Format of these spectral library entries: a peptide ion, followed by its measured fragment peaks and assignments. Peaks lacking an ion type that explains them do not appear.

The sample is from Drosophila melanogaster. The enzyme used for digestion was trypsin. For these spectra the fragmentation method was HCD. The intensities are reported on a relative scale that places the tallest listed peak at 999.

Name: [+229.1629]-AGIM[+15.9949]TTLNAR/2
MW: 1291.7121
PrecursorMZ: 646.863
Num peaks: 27
112.087 95 Imm-R-NH3
158.093 162 y1-NH3
175.119 539 y1
229.130 52 y2-NH3
230.171 663 intact tag
246.157 43 y2
273.213 156 a1
301.208 156 b1
330.234 46 a2
343.173 90 y3-NH3
358.230 188 b2
360.200 43 y3
443.319 520 a3
471.314 149 b3
473.284 86 y4
554.352 108 b4-CH4SO
574.332 238 y5
614.866 999 prec-CH4SO++
655.399 113 b5-CH4SO
658.355 59 y6-NH3
675.376 72 y6
756.446 161 b6-CH4SO
758.418 115 y7-CH4SO
869.531 48 b7-CH4SO
871.504 50 y8-CH4SO
928.523 177 y9-CH4SO
983.575 44 b8-CH4SO
Match confidence: 99%

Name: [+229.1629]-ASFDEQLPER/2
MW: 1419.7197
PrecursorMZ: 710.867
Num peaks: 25
101.071 136 Imm-Q
102.055 115 Imm-E
112.087 151 Imm-R-NH3
120.081 177 Imm-F
158.093 130 y1-NH3
175.119 757 y1
230.170 999 intact tag
273.213 212 a1
287.135 120 y2-NH3
301.207 296 b1
350.135 240 SFD internal
360.245 88 a2
384.188 457 y3-NH3
388.239 209 b2
401.215 225 y3
479.177 76 SFDE internal
507.314 153 a3
535.309 107 b3
642.357 159 y5
650.335 818 b4
751.384 108 a5
771.400 348 y6
779.377 307 b5
879.441 136 a6
907.437 257 b6
Match confidence: 99%

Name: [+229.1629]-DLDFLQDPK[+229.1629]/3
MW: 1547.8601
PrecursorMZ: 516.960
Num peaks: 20
120.081 327 Imm-F
216.099 16 QD-CO internal
230.170 188 intact tag
237.168 159 y2++
242.150 28 LQ internal
244.093 42 QD internal
345.198 88 b1
349.706 14 y4-H2O++
376.277 296 y1
430.288 27 a2
458.283 64 b2
473.330 846 y2
573.310 999 b3
588.357 60 y3
692.383 168 a4
699.390 31 y4-NH3
716.417 18 y4
720.379 416 b4
805.468 42 a5
833.463 66 b5
Match confidence: 99%

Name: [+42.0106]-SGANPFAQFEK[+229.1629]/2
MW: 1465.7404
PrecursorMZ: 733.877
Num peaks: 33
101.071 145 Imm-Q
120.081 315 Imm-F
169.061 780 b2-H2O
186.088 70 AN internal
187.071 314 b2
191.118 55 FA-CO internal
200.103 59 AQ internal
212.103 74 NP internal
217.133 740 PF-CO internal
219.113 40 FA internal
230.114 191 a3
230.170 999 intact tag
240.098 77 b3-H2O
243.109 169 GAN internal
245.128 359 PF internal
258.108 282 b3
316.165 219 PFA internal
347.172 95 FAQ internal
354.142 100 b4-H2O
355.125 68 b4-NH3
372.152 92 b4
376.275 500 y1
444.224 49 PFAQ internal
469.205 74 b5
505.318 411 y2
599.245 78 b6-NH3
652.386 404 y3
762.435 59 y4-H2O
763.420 124 y4-NH3
780.446 49 y4
851.482 168 y5
998.554 66 y6
1095.601 37 y7
Match confidence: 99%

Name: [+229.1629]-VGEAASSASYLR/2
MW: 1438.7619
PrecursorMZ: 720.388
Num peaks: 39
112.087 47 Imm-R-NH3
136.076 443 Imm-Y
158.093 139 y1-NH3
159.077 43 AS internal
175.119 623 y1
223.108 62 SY-CO internal
230.170 999 intact tag
251.103 71 SY internal
271.177 143 y2-NH3
288.204 86 y2
301.244 300 a1
329.239 199 b1
386.261 78 b2
487.309 114 a3
515.304 287 b3
586.342 245 b4
657.378 239 b5
696.368 90 y6
711.383 109 prec-H2O++
716.415 48 a6
726.401 63 b6-H2O
744.411 201 b6
783.401 92 y7
803.447 47 a7
813.436 92 b7-H2O
831.443 178 b7
854.437 89 y8
874.484 43 a8
902.481 158 b8
925.475 239 y9
961.518 66 a9
971.503 193 b9-H2O
989.512 312 b9
1054.519 66 y10
1093.531 51 y11-H2O
1111.541 584 y11
1124.580 74 a10
1134.566 45 b10-H2O
1152.580 82 b10
Match confidence: 99%

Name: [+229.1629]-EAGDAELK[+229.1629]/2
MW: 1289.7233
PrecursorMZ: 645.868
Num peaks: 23
201.087 34 AE internal
230.170 999 intact tag
244.093 51 AGD internal
315.130 25 AGDA internal
331.218 278 a1
359.213 444 b1
376.277 422 y1
402.256 88 a2
430.251 167 b2
487.272 88 b3
489.361 312 y2
602.300 791 b4
618.404 120 y3
636.866 78 prec-H2O++
673.336 217 b5
689.441 459 y4
774.386 153 a6
802.380 538 b6
804.467 67 y5
861.490 185 y6
887.468 66 a7
915.464 194 b7
932.529 262 y7
Match confidence: 99%